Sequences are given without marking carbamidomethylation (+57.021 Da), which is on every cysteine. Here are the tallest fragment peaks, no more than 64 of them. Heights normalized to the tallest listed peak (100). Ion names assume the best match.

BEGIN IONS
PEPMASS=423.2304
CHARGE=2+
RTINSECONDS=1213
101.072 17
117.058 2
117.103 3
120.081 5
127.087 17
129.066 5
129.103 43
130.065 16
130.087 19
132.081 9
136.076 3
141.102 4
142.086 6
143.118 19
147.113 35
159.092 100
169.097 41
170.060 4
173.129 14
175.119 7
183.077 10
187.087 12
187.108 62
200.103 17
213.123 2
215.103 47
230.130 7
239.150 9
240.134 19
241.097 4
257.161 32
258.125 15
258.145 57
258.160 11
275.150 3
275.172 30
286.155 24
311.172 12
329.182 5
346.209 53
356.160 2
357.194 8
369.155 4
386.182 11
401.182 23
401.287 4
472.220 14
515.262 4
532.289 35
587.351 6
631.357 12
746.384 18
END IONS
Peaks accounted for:
y1 +K 147.113
y2 +Q 275.172
y3 +A 346.209
y4 +W 532.289
y5 +V 631.357
y6 +D 746.384
b2 +VD 215.103
y1-H2O 129.103
y1-NH3 130.087
y2-H2O 257.161
y2-NH3 258.145
y3-NH3 329.182
y4-NH3 515.262
a2 187.108
internal AQ 200.103
internal WA-CO 230.130
internal WA 258.125
internal VW-CO 258.160
internal VW 286.155
internal VWA 357.194
internal WAQ 386.182
internal DVW 401.182
internal DVWA 472.220
imm Q 101.072
imm W 159.092
Candidate sequences:
1. VDVWAQK - 99%
Modified residues: none; Formula: C39H60N10O11; Calculated mass: 844.4443 Da; Mass error: +2.3 ppm; Bond coverage: 6 of 6; Protein: Tenascin-N (Tnn, Q80Z71); Measured neutral mass: 844.446 Da

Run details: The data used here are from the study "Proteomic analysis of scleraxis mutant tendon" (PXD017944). Sample origin: Mus musculus. Proteolysis: trypsin. Mass spectrometer used: Q Exactive.